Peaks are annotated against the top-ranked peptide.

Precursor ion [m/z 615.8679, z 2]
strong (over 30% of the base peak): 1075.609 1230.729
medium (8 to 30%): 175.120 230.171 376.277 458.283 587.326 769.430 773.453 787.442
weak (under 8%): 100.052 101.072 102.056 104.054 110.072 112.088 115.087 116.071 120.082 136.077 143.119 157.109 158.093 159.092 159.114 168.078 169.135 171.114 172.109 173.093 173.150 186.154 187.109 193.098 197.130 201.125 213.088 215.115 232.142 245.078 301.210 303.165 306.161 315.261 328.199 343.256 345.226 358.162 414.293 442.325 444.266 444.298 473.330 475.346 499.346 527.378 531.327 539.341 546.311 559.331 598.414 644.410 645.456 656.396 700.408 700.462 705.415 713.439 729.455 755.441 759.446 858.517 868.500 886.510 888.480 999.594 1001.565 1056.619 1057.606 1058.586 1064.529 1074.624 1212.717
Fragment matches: 175.120 (y1), 232.142 (y2), 345.226 (y3), 444.298 (y4), 531.327 (y5), 644.410 (y6), 773.453 (y7), 888.480 (y8), 343.256 (b1), 458.283 (b2), 587.326 (b3), 700.408 (b4), 787.442 (b5), 886.510 (b6), 999.594 (b7), 1056.619 (b8), 157.109 (y1-H2O), 158.093 (y1-NH3), 215.115 (y2-NH3), 328.199 (y3-NH3), 755.441 (y7-H2O), 769.430 (b5-H2O), 868.500 (b6-H2O), 315.261 (a1), 559.331 (a3), 759.446 (a5), 858.517 (a6), 1230.729 (p), 358.162 (DEL internal), 102.056 (E immonium), 112.088 (R-NH3 immonium), 230.171 (cleaved tag)
Best hit: [TMT6plex]-LDELSVLGR
Certainty: 99%
Lower-ranked matches: none
Modifications: a TMT 6/10/11-plex tag on the N-terminus
Calculated mass: 1229.7182 Da
Precursor mass error: +2.4 ppm
Intensity explained: 65%
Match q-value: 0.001
Source protein: 5-methyltetrahydropteroyltriglutamate--homocysteine methyltransferase (metE, Q0K0V6)
Species: Cupriavidus necator
Neutral mass: 1229.721 Da

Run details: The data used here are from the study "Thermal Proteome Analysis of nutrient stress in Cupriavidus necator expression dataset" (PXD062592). Organism: Cupriavidus necator H16. Recorded for this sample: strain: H16; material: cells. The sample was digested using trypsin. The mass spectrometer was Q Exactive. Note that fragments of known charge are reported as if singly charged.